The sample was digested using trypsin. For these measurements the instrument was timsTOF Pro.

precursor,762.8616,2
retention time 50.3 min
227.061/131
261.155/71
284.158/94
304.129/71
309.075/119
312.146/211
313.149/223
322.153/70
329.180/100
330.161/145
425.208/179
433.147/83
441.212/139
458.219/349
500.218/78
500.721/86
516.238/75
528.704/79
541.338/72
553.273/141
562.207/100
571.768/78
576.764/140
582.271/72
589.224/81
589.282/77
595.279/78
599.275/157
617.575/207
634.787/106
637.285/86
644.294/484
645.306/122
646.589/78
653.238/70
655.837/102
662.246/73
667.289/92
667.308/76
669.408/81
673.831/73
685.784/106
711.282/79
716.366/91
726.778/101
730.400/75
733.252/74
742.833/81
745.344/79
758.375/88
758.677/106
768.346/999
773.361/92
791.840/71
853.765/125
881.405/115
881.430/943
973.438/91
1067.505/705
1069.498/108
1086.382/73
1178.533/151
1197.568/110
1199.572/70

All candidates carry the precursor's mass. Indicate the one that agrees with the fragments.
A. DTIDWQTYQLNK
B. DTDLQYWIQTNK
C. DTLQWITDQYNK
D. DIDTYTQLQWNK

(C)
Count the b and y ions that match: 2 for A, 1 for B, 8 for C and 1 for D.

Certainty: 0.99
Annotation: y6 at 768.35; y7 at 881.43; y8 at 1067.51; b5 at 644.29; b4 at 458.22; b3-H2O at 312.15; y9-NH3 at 1178.53; b3 at 330.16; y7^2 at 441.21; b8 at 973.44; y9-H2O^2 at 589.28; y5 at 667.31; internal WITD at 516.24; y2 at 261.16